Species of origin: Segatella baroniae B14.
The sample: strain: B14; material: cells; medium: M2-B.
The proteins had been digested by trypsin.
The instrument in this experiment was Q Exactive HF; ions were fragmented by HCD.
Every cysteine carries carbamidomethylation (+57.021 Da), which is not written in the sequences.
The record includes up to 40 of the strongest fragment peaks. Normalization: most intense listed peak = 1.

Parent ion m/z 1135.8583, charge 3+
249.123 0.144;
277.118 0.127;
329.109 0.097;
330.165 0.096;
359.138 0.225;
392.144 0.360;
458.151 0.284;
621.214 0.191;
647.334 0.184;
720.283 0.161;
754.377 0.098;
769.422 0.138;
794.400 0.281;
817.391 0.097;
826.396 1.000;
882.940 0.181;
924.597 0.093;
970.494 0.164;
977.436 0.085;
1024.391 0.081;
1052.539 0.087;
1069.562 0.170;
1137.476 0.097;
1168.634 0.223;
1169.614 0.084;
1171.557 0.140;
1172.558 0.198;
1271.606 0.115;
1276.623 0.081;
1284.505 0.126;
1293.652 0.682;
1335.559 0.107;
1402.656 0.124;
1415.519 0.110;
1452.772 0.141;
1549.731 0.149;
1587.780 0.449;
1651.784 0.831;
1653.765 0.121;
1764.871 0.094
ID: FEDIDSFEDADMLLLPGGM[Oxidation]PGSANLNAHDGLK (high)
Modifications: oxidation on M19; Matched intensity: 63%; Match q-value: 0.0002; Order not shown by the fragments: F1-E2, I4-F7, E8-D11, P16-M19, P20-S22, A23-L25, N26-K32
Fragment ions: 249.123 = a2 | 277.118 = b2 | 359.138 = internal-PGGM[Oxidation] | 392.144 = b3 | 647.334 = y13++ | 754.377 = y7 | 794.400 = y17-CH4SO++ | 817.391 = y17-H2O++ | 826.396 = y17++ | 882.940 = y18++ | 1052.539 = y10 | 1276.623 = y25++ | 1284.505 = b11 | 1293.652 = y13 | 1415.519 = b12 | 1587.780 = y17-CH4SO | 1651.784 = y17 | 1764.871 = y18